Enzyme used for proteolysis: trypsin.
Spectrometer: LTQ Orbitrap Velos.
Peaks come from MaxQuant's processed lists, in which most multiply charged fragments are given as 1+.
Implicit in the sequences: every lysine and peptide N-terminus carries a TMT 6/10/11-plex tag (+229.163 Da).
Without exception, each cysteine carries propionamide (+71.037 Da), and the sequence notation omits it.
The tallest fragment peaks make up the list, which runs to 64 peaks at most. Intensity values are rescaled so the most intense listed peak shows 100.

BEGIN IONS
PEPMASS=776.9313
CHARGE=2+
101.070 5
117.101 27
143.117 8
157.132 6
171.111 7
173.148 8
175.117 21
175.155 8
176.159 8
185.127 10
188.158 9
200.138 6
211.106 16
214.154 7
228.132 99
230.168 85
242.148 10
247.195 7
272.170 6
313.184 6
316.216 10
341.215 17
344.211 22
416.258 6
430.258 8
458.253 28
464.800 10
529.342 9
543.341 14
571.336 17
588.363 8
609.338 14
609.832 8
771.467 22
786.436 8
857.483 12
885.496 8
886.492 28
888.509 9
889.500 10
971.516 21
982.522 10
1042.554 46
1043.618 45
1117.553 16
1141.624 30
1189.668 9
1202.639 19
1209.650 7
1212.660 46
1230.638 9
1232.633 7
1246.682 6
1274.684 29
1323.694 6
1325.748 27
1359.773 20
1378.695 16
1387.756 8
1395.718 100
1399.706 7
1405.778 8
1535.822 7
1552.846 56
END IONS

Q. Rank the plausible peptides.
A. NNLKDCGLF
Match confidence: 0.99
Alternatives: none

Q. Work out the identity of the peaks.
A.
982.522 y(6)
1209.650 y(8)
344.211 b(1)
458.253 b(2)
571.336 b(3)
464.800 b(4)^2
1043.618 b(5)
609.338 b(6)^2
1274.684 b(7)
1387.756 b(8)
316.216 a(1)
430.258 a(2)
543.341 a(3)
1246.682 a(7)
1359.773 a(8)
1552.846 precursor
230.168 tag ion

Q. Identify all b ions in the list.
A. b1, b2, b3, b4, b5, b6, b7 and b8.